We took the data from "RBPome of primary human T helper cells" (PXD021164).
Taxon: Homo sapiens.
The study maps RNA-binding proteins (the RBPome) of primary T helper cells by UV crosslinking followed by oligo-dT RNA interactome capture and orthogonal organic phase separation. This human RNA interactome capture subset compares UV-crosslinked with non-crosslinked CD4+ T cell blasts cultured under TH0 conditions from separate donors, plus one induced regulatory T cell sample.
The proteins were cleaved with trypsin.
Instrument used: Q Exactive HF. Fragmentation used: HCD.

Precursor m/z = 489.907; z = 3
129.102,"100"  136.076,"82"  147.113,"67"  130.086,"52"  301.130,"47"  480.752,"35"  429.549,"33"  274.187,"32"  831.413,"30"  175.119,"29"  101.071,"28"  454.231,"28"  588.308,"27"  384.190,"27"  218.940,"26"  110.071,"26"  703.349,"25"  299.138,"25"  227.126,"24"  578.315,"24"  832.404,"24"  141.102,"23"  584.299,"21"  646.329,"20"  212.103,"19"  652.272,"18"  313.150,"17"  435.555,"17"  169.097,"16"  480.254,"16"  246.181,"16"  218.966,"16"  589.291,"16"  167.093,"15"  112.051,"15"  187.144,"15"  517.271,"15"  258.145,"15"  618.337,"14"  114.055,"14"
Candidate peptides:
* YHTINGH(+57.02)NAEVR | 35%
What each peak is: H immonium 110.07; Y immonium 136.08; y1 175.12; y2 274.19; b2 301.13; y11(3+) 435.56; y10(2+) 584.30; y5 588.31